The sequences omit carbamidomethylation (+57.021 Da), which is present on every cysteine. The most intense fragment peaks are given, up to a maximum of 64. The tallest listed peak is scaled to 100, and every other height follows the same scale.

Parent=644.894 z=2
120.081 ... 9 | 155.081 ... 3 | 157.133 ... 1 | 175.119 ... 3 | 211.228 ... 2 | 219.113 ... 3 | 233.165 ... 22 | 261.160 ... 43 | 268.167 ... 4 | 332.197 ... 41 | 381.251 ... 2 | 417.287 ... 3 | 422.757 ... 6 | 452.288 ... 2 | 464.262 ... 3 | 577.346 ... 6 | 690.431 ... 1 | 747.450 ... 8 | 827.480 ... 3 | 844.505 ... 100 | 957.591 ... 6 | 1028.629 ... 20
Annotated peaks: 120.081 (imm F), 155.081 (PG internal), 175.119 (y1+), 219.113 (FA internal), 233.165 (a2+), 261.160 (b2+), 268.167 (LPG internal), 332.197 (b3+), 381.251 (LPGI internal), 422.757 (y8++), 452.288 (PGIIA internal), 464.262 (y4+), 577.346 (y5+), 690.431 (y6+), 747.450 (y7+), 827.480 (y8-NH3+), 844.505 (y8+), 957.591 (y9+), 1028.629 (y10+)
Possible sequences: {"LFALPGIIAAFR": 0.99}
Mods: none
Chemical formula: C64H101N15O13
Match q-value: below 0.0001
Protein's organism: Brucella abortus

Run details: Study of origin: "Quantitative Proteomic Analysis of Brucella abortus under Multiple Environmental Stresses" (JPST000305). The sample comes from Brucella abortus. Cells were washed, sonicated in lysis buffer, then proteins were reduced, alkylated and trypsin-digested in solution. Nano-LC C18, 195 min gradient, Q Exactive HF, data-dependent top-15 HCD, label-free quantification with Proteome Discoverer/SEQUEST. Experimental condition: strain: 104-M; material: cells. The protease here was trypsin.